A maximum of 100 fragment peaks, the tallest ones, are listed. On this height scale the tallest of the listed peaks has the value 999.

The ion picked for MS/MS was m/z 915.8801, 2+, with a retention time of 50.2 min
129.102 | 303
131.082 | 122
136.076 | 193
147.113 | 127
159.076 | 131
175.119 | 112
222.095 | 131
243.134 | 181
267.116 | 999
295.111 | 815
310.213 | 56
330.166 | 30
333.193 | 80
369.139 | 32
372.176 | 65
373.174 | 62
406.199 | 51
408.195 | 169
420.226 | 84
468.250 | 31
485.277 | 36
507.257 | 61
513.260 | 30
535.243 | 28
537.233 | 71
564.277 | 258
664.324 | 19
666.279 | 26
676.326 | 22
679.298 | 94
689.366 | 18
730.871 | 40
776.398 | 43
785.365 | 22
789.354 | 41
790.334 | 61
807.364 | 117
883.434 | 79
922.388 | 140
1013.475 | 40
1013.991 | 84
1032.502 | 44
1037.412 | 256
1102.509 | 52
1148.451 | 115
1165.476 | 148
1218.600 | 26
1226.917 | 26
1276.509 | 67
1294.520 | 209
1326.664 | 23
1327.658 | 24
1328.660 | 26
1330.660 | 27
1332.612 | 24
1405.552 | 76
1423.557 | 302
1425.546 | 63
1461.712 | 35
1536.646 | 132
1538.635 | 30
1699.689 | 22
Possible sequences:
1. MYIEEQDDQDGSSWK (0.99)
Modified residues: none
Elemental formula: C77H111N19O31S
From protein: Remodeling and spacing factor 1 (Rsf1, E9PWW9)
Protein positions: 180-194
Precursor neutral mass: 1829.746 Da
Order not fixed by the main ion series: none
Labelled peaks:
mz,ion
147.113,y1
333.193,y2
420.226,y3
507.257,y4
564.277,y5
679.298,y6
807.364,y7
922.388,y8
1037.412,y9
1165.476,y10
1294.520,y11
1423.557,y12
1536.646,y13
1699.689,y14
295.111,b2
408.195,b3
537.233,b4
666.279,b5
129.102,y1-H2O
789.354,y7-H2O
790.334,y7-NH3
1148.451,y10-NH3
1276.509,y11-H2O
1405.552,y12-H2O
267.116,a2
243.134,int. IE
372.176,int. IEE
406.199,int. YIE
535.243,int. YIEE
136.076,immonium Y

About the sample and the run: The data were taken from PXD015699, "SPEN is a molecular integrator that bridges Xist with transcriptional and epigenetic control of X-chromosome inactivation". The sample was sourced from Mus musculus. Sample details: material: nuclear extract; extract: GFP-trap immunoprecipitate. The peptides come from proteins digested with trypsin. MS/MS on Q Exactive HF-X, fragmentation by HCD.